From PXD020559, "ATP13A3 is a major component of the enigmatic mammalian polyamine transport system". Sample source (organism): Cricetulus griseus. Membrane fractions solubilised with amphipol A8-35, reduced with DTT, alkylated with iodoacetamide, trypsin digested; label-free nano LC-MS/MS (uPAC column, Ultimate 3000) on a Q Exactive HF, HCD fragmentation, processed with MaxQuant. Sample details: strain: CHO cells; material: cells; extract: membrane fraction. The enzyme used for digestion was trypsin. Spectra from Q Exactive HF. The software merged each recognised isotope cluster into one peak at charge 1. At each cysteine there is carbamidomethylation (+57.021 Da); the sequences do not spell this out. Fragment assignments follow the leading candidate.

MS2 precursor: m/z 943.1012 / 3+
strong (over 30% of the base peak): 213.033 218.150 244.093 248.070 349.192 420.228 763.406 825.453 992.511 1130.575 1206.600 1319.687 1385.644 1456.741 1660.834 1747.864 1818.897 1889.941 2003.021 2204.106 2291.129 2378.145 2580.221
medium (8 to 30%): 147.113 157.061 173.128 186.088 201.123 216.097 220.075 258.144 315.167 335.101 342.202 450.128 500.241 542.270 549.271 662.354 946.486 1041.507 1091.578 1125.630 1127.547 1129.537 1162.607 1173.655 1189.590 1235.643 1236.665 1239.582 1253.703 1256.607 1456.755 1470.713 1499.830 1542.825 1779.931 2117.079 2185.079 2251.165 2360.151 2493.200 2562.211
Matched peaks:
* 147.113 = y1 +K
* 218.150 = y2 +A
* 349.192 = y3 +M
* 420.228 = y4 +A
* 549.271 = y5 +E
* 662.354 = y6 +L
* 763.406 = y7 +T
* 992.511 = y9 +TQ
* 1091.578 = y10 +V
* 1206.600 = y11 +D
* 1319.687 = y12 +L
* 1456.741 = y13 +H
* 1660.834 = y15 +GF
* 1747.864 = y16 +S
* 1818.897 = y17 +A
* 1889.941 = y18 +A
* 2003.021 = y19 +L
* 2117.079 = y20 +N
* 2204.106 = y21 +S
* 2291.129 = y22 +S
* 2378.145 = y23 +S
* 1189.590 = y23²⁺
* 2493.200 = y24 +D
* 2580.221 = y25 +S
* 248.070 = b2 +SC
* 335.101 = b3 +S
* 450.128 = b4 +D
* 201.123 = y2-NH3
* 2360.151 = y23-H2O
* 2562.211 = y25-H2O
* 220.075 = a2
* 216.097 = int ASG
* 315.167 = int SNL
Match: SCSDSSSNLAASGFHLDVTQTLEAMAK
Confidence in the match: near certain, 99%
Formula: C116H187N33O45S2; Calculated monoisotopic mass: 2826.2800 Da; Mass error: +0.6 ppm; Share of listed intensity explained: 66%; Bonds covered: 23 of 26; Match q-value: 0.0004; Protein: Zinc finger CCCH type, antiviral 1 (Zc3hav1, G3HH79); Species: Cricetulus griseus; Observed mass: 2826.282 Da; Residues whose order the peaks leave open: S1-C2, G13-F14, T19-Q20